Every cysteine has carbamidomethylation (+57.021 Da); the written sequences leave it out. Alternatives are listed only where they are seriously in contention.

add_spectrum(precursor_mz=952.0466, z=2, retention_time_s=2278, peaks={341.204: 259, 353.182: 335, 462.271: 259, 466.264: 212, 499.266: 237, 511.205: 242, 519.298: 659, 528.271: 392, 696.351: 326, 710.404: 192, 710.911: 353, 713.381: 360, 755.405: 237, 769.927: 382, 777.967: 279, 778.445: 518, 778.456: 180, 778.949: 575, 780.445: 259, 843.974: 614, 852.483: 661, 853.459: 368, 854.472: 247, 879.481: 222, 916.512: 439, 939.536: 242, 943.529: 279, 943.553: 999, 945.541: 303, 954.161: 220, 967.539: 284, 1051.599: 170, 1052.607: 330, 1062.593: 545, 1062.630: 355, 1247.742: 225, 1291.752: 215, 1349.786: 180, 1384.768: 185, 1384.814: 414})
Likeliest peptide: AAVIEAGTKPLPVHGIMAK [0.99]
Theoretical neutral mass: 1902.0761 Da | Matched intensity: 34% | Source protein: Dihydromethanophenazine:CoB--CoM heterodisulfide reductase subunit D (NEF87_004857, A0ABY6HYH4) | Protein positions: 122-140
Matched peaks:
  462.271 y4
  466.264 b5-H2O
  519.298 y5
  710.404 y14^2
  713.381 b8
  777.967 b16^2
  852.483 y8
  916.512 y18^2
  943.529 prec-NH3^2
  1051.599 b11
  1062.630 y10
  1247.742 b13
  1291.752 y12
  1384.814 b14

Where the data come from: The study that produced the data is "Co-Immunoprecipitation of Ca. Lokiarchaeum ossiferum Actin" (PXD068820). The sample was sourced from Candidatus Lokiarchaeum ossiferum. Sample conditions: material: formaldehyde-crosslinked cell lysate; treatment: IgG beads (control); extract: immunoprecipitation, on-bead digest. Peptides were generated by digestion with trypsin. The spectra were recorded on timsTOF HT.